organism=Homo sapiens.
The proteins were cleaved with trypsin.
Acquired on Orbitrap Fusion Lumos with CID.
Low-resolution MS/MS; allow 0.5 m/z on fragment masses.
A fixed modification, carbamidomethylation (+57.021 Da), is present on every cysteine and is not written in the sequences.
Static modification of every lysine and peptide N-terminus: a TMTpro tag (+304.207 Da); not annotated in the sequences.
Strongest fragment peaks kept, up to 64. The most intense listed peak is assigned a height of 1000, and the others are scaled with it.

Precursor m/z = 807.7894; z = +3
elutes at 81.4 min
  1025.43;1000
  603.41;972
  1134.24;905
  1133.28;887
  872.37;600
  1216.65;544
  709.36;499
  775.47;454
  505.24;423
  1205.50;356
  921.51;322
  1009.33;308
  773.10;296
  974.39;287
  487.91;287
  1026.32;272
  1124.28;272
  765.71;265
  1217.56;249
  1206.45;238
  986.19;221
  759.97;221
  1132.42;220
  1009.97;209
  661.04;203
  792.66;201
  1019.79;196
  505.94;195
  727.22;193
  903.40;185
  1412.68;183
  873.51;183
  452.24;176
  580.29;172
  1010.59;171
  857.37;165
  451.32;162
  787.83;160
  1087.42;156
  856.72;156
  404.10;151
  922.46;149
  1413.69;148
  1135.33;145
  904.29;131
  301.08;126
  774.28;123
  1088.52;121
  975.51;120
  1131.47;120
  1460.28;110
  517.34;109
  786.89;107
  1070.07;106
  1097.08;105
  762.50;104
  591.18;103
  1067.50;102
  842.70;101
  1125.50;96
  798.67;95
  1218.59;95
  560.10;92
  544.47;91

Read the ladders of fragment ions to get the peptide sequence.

The neutral mass calculated from the precursor m/z 807.7894 and charge 3+ is 2420.346 Da.

The y series goes from the C-terminus, and its starting value is water plus a proton (19.018):
y1 451.32: +432.30 = K(+304.21)
y2 580.29: +128.97 = E
y3 709.36: +129.07 = E
y4 872.37: +163.01 = Y
y5 1009.33: +136.96 = H
y7 1205.50: +196.17 = possibly P + V (order not shown)
Spacing between the final y ion and MH+: 1215.85 = a gap (residues unknown)

b ladder from the N-terminus, baseline proton = 1.007:
b1 404.10: +403.09 = V with the terminal +304.21
b2 517.34: +113.24 = L/I
b? 903.40: +386.06 = a gap (residues unknown)
b? 974.39: +70.99 = A
b? 1087.42: +113.03 = L/I
b? 1216.65: +129.23 = E
b? 1412.68: +196.03 = possibly P + V (order not shown)

What the steps support is VL{386.06}ALE{196.03}HYEEK; they leave the rest open. I and L are not distinguished.

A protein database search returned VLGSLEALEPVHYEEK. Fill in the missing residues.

386.06: GSLE, 386.180 by calculation
196.03: PV, 196.121 by calculation
Its calculated mass is 2420.345 Da, and the precursor gives 2420.346.

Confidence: 0.99
Assigned peaks:
b1: 404.10
y1: 451.32
y5^2: 505.24
b2: 517.34
b8^2: 544.47
y2: 580.29
y7^2: 603.41
y3: 709.36
y10^2: 759.97
b12^2: 775.47
b13^2: 857.37
y4: 872.37
y4 13C: 873.51
b6: 903.40
b6 13C: 904.29
b14^2: 921.51
b7: 974.39
b7 13C: 975.51
b15^2: 986.19
y5: 1009.33
y15^2: 1009.97
b8: 1087.42
b8 13C: 1088.52
y7: 1205.50
y7 13C: 1206.45
b9: 1216.65
b9 13C: 1217.56
b11: 1412.68
b11 13C: 1413.69